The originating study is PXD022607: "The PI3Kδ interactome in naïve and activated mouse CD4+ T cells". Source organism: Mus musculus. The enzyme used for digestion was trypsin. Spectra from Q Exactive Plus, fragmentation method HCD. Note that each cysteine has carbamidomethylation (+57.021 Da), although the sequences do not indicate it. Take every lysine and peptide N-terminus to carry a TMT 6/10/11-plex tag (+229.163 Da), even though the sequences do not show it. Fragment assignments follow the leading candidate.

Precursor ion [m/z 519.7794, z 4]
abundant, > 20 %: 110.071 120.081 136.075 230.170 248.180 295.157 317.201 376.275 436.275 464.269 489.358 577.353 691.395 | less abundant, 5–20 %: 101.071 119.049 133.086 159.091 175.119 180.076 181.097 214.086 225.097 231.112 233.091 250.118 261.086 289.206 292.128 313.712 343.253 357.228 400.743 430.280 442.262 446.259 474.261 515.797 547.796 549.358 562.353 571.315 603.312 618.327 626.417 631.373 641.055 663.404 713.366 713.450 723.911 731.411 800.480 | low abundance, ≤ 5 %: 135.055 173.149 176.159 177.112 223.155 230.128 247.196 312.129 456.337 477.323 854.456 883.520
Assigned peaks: 101.071 [Imm-Q], 110.071 [Imm-H], 120.081 [Imm-F], 136.075 [Imm-Y], 225.097 [internal SH], 230.170 [intact tag], 289.206 [a1], 292.128 [internal YQ], 312.129 [internal SSH], 313.712 [y3 2+], 317.201 [b1], 357.228 [y4 2+], 376.275 [y1], 400.743 [y5 2+], 436.275 [a2], 442.262 [y6-CH4SO 2+], 446.259 [b2-H2O], 464.269 [b2], 474.261 [y6 2+], 489.358 [y2], 515.797 [y7-CH4SO 2+], 547.796 [y7 2+], 549.358 [a3], 577.353 [b3], 603.312 [y8-NH3 2+], 626.417 [y3], 663.404 [a4], 691.395 [b4], 713.450 [y4], 800.480 [y5], 854.456 [b5], 883.520 [y6-CH4SO]
Possible identities: {"SFINYQFM(ox)SSHIK": "99%"}
Error: -1.5 ppm | Explained intensity: 74% | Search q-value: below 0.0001 | From protein: Transcriptional regulator Kaiso (Zbtb33, Q8BN78) | Protein positions: 556-568 | Protein's organism: Mus musculus | Stretches of unproven order: none